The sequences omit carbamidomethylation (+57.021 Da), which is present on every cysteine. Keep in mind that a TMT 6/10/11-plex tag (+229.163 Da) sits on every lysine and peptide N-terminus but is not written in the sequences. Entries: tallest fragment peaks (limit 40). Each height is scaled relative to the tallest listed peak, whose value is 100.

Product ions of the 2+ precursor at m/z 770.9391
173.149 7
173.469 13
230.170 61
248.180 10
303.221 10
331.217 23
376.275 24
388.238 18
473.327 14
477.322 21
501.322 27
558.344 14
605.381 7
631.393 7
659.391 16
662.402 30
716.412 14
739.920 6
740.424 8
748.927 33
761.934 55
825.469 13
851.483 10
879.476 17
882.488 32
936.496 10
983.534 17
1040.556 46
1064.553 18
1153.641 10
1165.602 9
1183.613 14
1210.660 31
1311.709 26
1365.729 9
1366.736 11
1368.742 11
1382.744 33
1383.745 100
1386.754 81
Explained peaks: 230.170 = cleaved tag, 303.221 = a(1), 331.217 = b(1), 376.275 = y(1), 388.238 = b(2), 473.327 = a(3), 477.322 = y(2), 501.322 = b(3), 558.344 = b(4), 605.381 = y(3), 631.393 = a(5), 659.391 = b(5), 662.402 = y(4), 716.412 = b(6), 761.934 = prec-H2O++, 825.469 = y(5), 851.483 = a(7), 879.476 = b(7), 882.488 = y(6), 936.496 = b(8), 983.534 = y(7), 1040.556 = y(8), 1064.553 = b(9), 1153.641 = y(9), 1165.602 = b(10), 1210.660 = y(10)
Likeliest peptide: TGLGTGYGQTK (confident)
Formula: C62[13C]8H115N15[15N]2O21; Bonds covered: 10 of 10; Source protein: Alpha-aminoadipate reductase (CTHT_0055440, G0SC05); Location: 925-935; Organism: Chaetomium thermophilum; Residues whose order the peaks leave open: none

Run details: The sample was sourced from Thermochaetoides thermophila. Experimental condition: strain: CGMCC 3.17990; material: mycelium; medium: CCM medium; time: 3 days growth; temperature: 30, 50 and 55 °C mixed in one TMT set; fraction: 16. The peptides come from proteins digested with trypsin. Instrument: Q Exactive Plus; fragmentation: HCD.